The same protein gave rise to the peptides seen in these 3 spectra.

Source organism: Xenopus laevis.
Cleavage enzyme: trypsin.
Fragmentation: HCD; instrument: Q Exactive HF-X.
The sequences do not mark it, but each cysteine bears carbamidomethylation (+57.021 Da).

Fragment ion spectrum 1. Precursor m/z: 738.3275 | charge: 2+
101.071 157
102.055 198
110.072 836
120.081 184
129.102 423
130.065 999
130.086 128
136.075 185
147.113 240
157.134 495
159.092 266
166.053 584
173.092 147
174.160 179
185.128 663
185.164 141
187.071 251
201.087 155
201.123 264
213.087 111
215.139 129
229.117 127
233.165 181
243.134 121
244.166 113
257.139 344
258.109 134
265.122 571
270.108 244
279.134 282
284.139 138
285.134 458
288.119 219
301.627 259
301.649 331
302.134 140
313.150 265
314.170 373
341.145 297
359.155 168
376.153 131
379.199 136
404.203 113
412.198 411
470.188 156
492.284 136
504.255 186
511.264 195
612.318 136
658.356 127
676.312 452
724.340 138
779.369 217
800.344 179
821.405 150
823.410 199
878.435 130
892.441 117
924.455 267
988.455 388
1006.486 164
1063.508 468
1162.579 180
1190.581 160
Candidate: GETAEPGSAPWQVM(+15.99) (0.99)
Annotation:
101.071 157 Imm-Q
102.055 198 Imm-E
110.072 836 unknown
120.081 184 unknown
129.102 423 unknown
130.065 999 unknown
130.086 128 unknown
136.075 185 unknown
147.113 240 unknown
157.134 495 unknown
159.092 266 Imm-W
166.053 584 y1+
173.092 147 unknown
174.160 179 unknown
185.128 663 unknown
185.164 141 unknown
187.071 251 b2+
201.087 155 unknown
201.123 264 y2-CH4SO+
213.087 111 unknown
215.139 129 unknown
229.117 127 unknown
233.165 181 unknown
243.134 121 unknown
244.166 113 unknown
257.139 344 unknown
258.109 134 unknown
265.122 571 y2+
270.108 244 b3-H2O+
279.134 282 unknown
284.139 138 unknown
285.134 458 unknown
288.119 219 b3+
301.627 259 unknown
301.649 331 unknown
302.134 140 int. ETA
313.150 265 int. PGSA
314.170 373 unknown
341.145 297 b4-H2O+
359.155 168 b4+
376.153 131 y3-NH3+
379.199 136 unknown
404.203 113 unknown
412.198 411 int. PWQ
470.188 156 b5-H2O+
492.284 136 unknown
504.255 186 unknown
511.264 195 int. PWQV
612.318 136 y5-CH4SO+
658.356 127 unknown
676.312 452 y5+
724.340 138 unknown
779.369 217 unknown
800.344 179 b9+
821.405 150 unknown
823.410 199 unknown
878.435 130 unknown
892.441 117 unknown
924.455 267 y9-CH4SO+
988.455 388 y9+
1006.486 164 unknown
1063.508 468 unknown
1162.579 180 unknown
1190.581 160 unknown

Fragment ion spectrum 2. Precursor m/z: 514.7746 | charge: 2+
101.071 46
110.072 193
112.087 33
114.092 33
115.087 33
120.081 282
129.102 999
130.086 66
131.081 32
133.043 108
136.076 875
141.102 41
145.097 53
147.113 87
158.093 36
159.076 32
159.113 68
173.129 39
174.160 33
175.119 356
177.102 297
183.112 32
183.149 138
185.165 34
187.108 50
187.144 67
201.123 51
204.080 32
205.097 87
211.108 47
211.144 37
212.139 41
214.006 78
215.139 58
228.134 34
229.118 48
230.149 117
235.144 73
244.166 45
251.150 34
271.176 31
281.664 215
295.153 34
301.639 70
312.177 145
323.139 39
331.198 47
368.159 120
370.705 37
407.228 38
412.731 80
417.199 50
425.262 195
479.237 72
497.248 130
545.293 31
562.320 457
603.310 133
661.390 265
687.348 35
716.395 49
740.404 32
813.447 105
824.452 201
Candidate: GFYVHLHR (0.99)
Annotation:
101.071 46 unknown
110.072 193 Imm-H
112.087 33 Imm-R-NH3
114.092 33 unknown
115.087 33 unknown
120.081 282 Imm-F
129.102 999 unknown
130.086 66 unknown
131.081 32 unknown
133.043 108 unknown
136.076 875 Imm-Y
141.102 41 unknown
145.097 53 unknown
147.113 87 unknown
158.093 36 y1-NH3+
159.076 32 unknown
159.113 68 unknown
173.129 39 unknown
174.160 33 unknown
175.119 356 y1+
177.102 297 a2+
183.112 32 unknown
183.149 138 unknown
185.165 34 unknown
187.108 50 unknown
187.144 67 unknown
201.123 51 unknown
204.080 32 unknown
205.097 87 b2+
211.108 47 unknown
211.144 37 unknown
212.139 41 unknown
214.006 78 unknown
215.139 58 unknown
228.134 34 unknown
229.118 48 unknown
230.149 117 unknown
235.144 73 unknown
244.166 45 unknown
251.150 34 int. HL
271.176 31 unknown
281.664 215 y4++
295.153 34 y2-NH3+
301.639 70 unknown
312.177 145 y2+
323.139 39 unknown
331.198 47 y5++
368.159 120 b3+
370.705 37 unknown
407.228 38 unknown
412.731 80 y6++
417.199 50 unknown
425.262 195 y3+
479.237 72 unknown
497.248 130 unknown
545.293 31 y4-NH3+
562.320 457 y4+
603.310 133 unknown
661.390 265 y5+
687.348 35 unknown
716.395 49 unknown
740.404 32 unknown
813.447 105 unknown
824.452 201 y6+

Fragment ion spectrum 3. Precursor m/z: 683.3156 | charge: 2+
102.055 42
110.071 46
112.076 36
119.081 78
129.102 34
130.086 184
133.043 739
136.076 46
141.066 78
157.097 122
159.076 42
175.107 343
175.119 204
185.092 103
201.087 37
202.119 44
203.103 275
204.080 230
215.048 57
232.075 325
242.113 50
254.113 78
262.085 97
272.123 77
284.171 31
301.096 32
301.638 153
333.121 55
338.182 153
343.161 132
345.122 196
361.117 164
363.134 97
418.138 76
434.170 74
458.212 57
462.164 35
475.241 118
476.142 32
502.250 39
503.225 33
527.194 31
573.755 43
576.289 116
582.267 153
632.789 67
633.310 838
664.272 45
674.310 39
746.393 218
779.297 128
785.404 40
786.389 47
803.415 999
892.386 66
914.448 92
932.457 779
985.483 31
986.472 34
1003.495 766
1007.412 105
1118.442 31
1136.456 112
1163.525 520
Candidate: TTCAEGIGTHYR (0.99)
Annotation:
102.055 42 Imm-E
110.071 46 Imm-H
112.076 36 unknown
119.081 78 unknown
129.102 34 unknown
130.086 184 unknown
133.043 739 Imm-C(cam)
136.076 46 Imm-Y
141.066 78 int. GT-H2O
157.097 122 unknown
159.076 42 int. GT
175.107 343 a2+
175.119 204 y1+
185.092 103 b2-H2O+
201.087 37 int. AE
202.119 44 unknown
203.103 275 b2+
204.080 230 int. CA-CO
215.048 57 unknown
232.075 325 int. CA
242.113 50 unknown
254.113 78 unknown
262.085 97 int. TC
272.123 77 unknown
284.171 31 unknown
301.096 32 unknown
301.638 153 unknown
333.121 55 int. TCA
338.182 153 y2+
343.161 132 unknown
345.122 196 b3-H2O+
361.117 164 int. CAE
363.134 97 b3+
418.138 76 int. CAEG
434.170 74 b4+
458.212 57 y3-NH3+
462.164 35 int. TCAE
475.241 118 y3+
476.142 32 unknown
502.250 39 y9++
503.225 33 unknown
527.194 31 unknown
573.755 43 y10-NH3++
576.289 116 y4+
582.267 153 y10++
632.789 67 y11++
633.310 838 y5+
664.272 45 unknown
674.310 39 p-H2O++
746.393 218 y6+
779.297 128 unknown
785.404 40 y7-H2O+
786.389 47 y7-NH3+
803.415 999 y7+
892.386 66 unknown
914.448 92 y8-H2O+
932.457 779 y8+
985.483 31 y9-H2O+
986.472 34 y9-NH3+
1003.495 766 y9+
1007.412 105 unknown
1118.442 31 unknown
1136.456 112 unknown
1163.525 520 y10+

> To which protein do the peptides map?
Prothrombin (f2.S, Q6DFJ5).

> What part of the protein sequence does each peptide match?
TTCAEGIGTHYR (106-117), GETAEPGSAPWQVM (352-365), GFYVHLHR (585-592).

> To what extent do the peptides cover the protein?
Together they cover 34 out of 607 residues (6%).